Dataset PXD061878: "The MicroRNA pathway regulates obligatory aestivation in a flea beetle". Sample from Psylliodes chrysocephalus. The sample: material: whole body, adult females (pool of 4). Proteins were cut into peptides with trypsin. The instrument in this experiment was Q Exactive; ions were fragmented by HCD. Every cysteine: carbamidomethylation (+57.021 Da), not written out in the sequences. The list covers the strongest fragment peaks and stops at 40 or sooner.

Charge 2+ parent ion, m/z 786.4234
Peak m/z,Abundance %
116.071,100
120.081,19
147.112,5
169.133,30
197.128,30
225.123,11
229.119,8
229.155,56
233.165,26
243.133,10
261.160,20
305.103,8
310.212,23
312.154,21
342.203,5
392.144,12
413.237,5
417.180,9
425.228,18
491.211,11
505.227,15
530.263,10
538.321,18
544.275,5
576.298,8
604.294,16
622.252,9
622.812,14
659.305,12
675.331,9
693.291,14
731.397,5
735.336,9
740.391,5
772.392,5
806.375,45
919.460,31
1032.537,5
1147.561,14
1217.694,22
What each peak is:
* 116.07 = y1
* 229.16 = y2
* 261.16 = b2
* 505.23 = b4
* 604.29 = b5
* 735.34 = b6
* 806.38 = b7
* 919.46 = b8
* 1032.54 = b9
* 1147.56 = b10
* 310.21 = y3-H2O
* 233.17 = a2
* 576.30 = a5
* 169.13 = internal-PV-CO
* 197.13 = internal-PV
* 229.12 = internal-LD
* 312.15 = internal-DPV
* 342.20 = internal-ILD
* 392.14 = internal-FED
* 413.24 = internal-AILD
* 417.18 = internal-DVMA
* 491.21 = internal-FEDV
* 120.08 = immonium F
Putative peptide: IFEDVMAILDPVLP (confidence 99%)
PTMs: none
Monoisotopic mass: 1570.8317 Da
Share of listed intensity explained: 74%
Source protein: Adenylate kinase (PSYICH_LOCUS9274, A0A9P0GFB1)
Species: Psylliodes chrysocephalus
Order taken from the database: I1-F2, E3-D4, P11-V12